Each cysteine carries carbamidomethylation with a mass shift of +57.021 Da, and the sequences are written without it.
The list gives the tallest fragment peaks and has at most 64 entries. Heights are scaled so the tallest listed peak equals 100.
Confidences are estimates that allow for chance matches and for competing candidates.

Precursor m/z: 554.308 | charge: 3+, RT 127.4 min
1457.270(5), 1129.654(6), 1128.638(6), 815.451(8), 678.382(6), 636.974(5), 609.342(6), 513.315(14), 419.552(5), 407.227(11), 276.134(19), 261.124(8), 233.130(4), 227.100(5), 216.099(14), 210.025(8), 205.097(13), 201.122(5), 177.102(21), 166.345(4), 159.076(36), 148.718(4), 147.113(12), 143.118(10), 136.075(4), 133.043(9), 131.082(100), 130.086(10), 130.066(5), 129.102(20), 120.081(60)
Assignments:
- y1+ +K, 147.113
- y3+ +PY, 407.227
- y6+ +ASL, 678.382
- y7+ +H, 815.451
- y10+ +SLL, 1128.638
- b2+ +SA, 159.076
- b3+ +G, 216.099
- y1-H2O+, 129.102
- y1-NH3+, 130.086
- a2+, 131.082
- int(GF-CO), 177.102
- int(SL), 201.122
- int(GF), 205.097
- int(PY-CO), 233.130
- int(PY), 261.124
- int(AGF), 276.134
- Imm-F, 120.081
- Imm-Y, 136.075
Suggested sequence: SAGFAVSLLHASLPYK
Confidence in the match: very likely, 90%
Modifications: none | Formula: C78H121N19O21 | Source protein: Dead/DEAH box helicase-like protein (LtaPh_0908600, A0A640KF27) | Protein positions: 521-536 | Organism: Leishmania tarentolae | Precursor neutral mass: 1659.902 Da | Order not shown by the fragments: S1-A2, F4-V6, S7-L9, A11-L13, P14-Y15

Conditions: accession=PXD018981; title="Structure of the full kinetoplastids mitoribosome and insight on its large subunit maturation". The study covers Leishmania tarentolae and Trypanosoma cruzi cruzi. Proteins precipitated in cold ammonium acetate/methanol, digested with trypsin, analysed by nanoLC-MS/MS on a Q Exactive Plus with EASY-nanoLC 1000, label-free. The proteins had been digested by trypsin. Fragmentation method: HCD.